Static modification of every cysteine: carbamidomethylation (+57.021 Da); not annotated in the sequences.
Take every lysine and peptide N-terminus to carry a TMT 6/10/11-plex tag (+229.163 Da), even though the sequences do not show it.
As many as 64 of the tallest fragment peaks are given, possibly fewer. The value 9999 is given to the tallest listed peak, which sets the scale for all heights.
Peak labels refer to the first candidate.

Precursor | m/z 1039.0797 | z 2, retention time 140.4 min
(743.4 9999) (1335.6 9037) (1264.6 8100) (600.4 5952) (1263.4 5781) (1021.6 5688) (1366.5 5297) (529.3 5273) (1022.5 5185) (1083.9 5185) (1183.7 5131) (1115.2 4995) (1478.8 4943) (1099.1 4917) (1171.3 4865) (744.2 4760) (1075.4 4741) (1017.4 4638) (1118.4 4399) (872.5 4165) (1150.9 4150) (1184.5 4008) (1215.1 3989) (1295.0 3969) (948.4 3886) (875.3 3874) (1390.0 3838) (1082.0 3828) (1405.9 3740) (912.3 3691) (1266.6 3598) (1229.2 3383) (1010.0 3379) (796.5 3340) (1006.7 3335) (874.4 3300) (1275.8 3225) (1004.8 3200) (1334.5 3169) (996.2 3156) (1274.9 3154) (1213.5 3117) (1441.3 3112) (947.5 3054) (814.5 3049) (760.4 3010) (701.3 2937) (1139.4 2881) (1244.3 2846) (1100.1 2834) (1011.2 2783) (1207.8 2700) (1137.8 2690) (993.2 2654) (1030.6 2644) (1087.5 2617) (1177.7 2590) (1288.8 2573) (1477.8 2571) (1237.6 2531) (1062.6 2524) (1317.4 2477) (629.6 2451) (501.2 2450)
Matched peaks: 743.4: y5, 947.5: y7 +GF, 1263.4: y10 +GCV, 1477.8: y12 +TI, 501.2: b3 +DGV, 600.4: b4 +V, 701.3: b5 +T, 814.5: b6 +I, 1334.5: b11, 872.5: y6-H2O, 796.5: b6-H2O, 744.2: y5 isotope
Possible peptides: {"DGVVTIGCVGFPNVGK": "90%"}
Precursor mass error: +0.2 ppm; Matched intensity: 20%; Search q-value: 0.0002; Observed mass: 2076.145 Da; Order not fixed by the main ion series: D1-V3, G7-V9, G10-F11, P12-K16

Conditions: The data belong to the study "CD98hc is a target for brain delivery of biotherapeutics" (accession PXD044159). The sample is from Homo sapiens. Proteins were digested with trypsin. Spectra were recorded on Orbitrap Fusion using CID fragmentation. Fragment m/z values are accurate only to about 0.5.